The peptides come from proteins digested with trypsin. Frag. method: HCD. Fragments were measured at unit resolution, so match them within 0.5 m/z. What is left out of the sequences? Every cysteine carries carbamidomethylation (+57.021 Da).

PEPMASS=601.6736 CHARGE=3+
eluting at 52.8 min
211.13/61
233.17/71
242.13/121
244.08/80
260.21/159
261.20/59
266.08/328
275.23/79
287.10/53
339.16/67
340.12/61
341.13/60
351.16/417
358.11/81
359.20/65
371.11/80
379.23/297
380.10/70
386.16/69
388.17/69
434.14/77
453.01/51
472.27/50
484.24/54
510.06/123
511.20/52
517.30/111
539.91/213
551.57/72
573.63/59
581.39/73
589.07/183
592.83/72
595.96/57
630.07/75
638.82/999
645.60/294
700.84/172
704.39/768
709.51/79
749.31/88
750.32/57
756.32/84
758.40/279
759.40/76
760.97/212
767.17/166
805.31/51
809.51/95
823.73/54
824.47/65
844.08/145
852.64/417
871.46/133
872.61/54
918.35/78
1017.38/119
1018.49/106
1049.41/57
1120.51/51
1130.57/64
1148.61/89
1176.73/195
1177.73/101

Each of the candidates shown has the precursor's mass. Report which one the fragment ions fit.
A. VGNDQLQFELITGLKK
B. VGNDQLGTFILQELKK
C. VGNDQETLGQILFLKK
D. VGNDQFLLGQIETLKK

B

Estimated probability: 0.99
Ion assignments:
275.23 y2 +KK
388.17 y3 +L
517.30 y4 +E
758.40 y6 +LQ
871.46 y7 +I
510.06 y8^2+ +F
1176.73 y10 +GT
589.07 y10^2+
645.60 y11^2+ +L
709.51 y12^2+ +Q
767.17 y13^2+ +D
852.64 y15^2+ +GN
386.16 b4
358.11 a4
700.84 y12-NH3^2+ or y12-H2O^2+
759.40 y6 isotope
872.61 y7 isotope
1177.73 y10 isotope